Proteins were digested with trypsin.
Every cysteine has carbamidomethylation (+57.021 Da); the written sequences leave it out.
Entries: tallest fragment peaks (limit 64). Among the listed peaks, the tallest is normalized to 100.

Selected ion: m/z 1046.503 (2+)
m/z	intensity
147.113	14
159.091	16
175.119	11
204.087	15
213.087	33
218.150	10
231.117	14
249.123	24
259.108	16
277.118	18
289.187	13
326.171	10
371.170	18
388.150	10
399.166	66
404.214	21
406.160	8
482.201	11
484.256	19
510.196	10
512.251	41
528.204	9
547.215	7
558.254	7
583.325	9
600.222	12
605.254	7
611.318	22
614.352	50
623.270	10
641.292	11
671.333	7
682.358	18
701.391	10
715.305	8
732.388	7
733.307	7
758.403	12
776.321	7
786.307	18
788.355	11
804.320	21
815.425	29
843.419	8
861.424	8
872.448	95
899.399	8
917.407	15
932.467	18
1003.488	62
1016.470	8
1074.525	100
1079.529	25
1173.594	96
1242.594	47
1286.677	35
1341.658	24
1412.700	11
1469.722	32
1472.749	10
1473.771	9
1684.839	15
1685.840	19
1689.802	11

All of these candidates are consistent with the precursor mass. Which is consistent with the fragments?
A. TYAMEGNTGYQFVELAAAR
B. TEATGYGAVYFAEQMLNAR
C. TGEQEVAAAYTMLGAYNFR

Answer: B

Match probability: 0.90
Ion assignments: y1+ 175.12; b2-H2O+ 213.09; b6-H2O+ 605.25; b6+ 623.27; y11++ 671.33; y6+ 732.39; b8-H2O+ 733.31; y7-H2O+ 843.42; y7+ 861.42; y8+ 932.47; y9+ 1079.53; y10+ 1242.59; y11+ 1341.66; y12+ 1412.70; y13+ 1469.72; y15+ 1689.80